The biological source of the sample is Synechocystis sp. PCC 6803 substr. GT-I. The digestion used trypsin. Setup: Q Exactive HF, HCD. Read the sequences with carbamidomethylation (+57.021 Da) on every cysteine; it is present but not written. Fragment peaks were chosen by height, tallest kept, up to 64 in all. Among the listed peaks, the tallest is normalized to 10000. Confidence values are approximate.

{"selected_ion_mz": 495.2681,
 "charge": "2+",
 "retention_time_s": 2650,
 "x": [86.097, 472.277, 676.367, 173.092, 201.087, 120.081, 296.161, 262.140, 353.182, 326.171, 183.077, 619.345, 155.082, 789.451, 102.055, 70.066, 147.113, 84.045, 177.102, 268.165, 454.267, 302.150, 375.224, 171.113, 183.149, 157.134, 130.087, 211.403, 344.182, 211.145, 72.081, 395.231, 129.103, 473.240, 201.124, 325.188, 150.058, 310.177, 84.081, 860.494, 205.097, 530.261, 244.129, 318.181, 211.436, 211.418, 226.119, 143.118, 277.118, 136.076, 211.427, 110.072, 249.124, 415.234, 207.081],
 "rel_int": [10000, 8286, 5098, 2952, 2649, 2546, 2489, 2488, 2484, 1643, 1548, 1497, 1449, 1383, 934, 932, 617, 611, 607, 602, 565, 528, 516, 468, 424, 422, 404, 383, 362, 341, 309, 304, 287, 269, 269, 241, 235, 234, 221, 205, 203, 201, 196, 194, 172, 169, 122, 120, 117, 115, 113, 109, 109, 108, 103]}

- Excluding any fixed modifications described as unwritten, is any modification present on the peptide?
  The answer is no.

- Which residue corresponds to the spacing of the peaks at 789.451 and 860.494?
  Subtraction gives 71.043, which matches the residue mass of alanine (A) (71.037).

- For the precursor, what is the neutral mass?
  988.522 Da = 2 × (m/z − 1.00728).

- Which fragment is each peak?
  70.066: P immonium
84.045: E-H2O immonium
84.081: K-NH3 immonium
86.097: L/I immonium
102.055: a1
120.081: F immonium
129.103: y1-H2O
130.087: y1-NH3
143.118: int LG-CO
147.113: y1
171.113: int LG
173.092: a2
177.102: int GF-CO
183.077: b2-H2O
183.149: int PL-CO
201.087: b2
205.097: int GF
211.145: int PL
244.129: y2-H2O
262.140: y2
296.161: b3-H2O
302.150: int GFP
310.177: y5²⁺
318.181: int LGF
326.171: int PLD
353.182: b4-H2O
375.224: y3
395.231: y7²⁺
415.234: int LGFP
454.267: y4-H2O
472.277: y4
473.240: int FPLD
619.345: y5
676.367: y6
789.451: y7
860.494: y8

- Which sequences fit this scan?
  EALGFPLDK
Conf.: 99%